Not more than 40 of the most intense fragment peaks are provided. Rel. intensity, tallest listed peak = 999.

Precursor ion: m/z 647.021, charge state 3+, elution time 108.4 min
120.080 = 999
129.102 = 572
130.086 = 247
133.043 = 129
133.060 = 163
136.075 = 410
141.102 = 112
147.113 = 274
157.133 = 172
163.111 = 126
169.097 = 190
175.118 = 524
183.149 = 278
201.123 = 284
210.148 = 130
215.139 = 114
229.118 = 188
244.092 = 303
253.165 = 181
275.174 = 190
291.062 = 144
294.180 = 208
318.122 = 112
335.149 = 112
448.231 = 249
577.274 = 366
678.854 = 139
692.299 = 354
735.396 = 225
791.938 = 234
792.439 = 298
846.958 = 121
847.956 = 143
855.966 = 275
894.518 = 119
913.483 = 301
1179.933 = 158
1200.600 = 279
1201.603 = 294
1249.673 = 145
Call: IDQLIRPINALDELC(+57.02)R, 99%
Elemental formula: C83H143N25O26S; Backbone bonds with an ion: 11 of 15; From protein: Phosphatidylinositol 3,4,5-trisphosphate-dependent Rac exchanger 1 protein (PREX1, Q8TCU6); Order taken from the database: P7-L11
Fragment matches: {"175.118": "y1+", "577.274": "y4+", "692.299": "y5+", "913.483": "y15++", "792.439": "y13++ isotope", "1201.603": "y10+ isotope", "201.123": "a2+", "1200.600": "y10+", "855.966": "y14++", "448.231": "y3+", "791.938": "y13++", "735.396": "y12++", "229.118": "b2+", "678.854": "y11++", "133.043": "C(cam) immonium", "846.958": "y14-H2O++", "335.149": "y2+", "318.122": "y2-NH3+"}

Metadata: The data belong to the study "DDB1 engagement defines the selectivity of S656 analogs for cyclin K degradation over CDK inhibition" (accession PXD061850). The specimen is from Homo sapiens. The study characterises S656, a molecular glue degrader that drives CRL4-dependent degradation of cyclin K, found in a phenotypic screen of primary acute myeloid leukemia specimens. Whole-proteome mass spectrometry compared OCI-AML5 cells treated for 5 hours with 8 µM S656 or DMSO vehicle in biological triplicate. Experimental condition: strain: OCI-AML5; material: cells. Protease used: trypsin. The peptide ions were fragmented by HCD; the mass spectrometer was Q Exactive HF.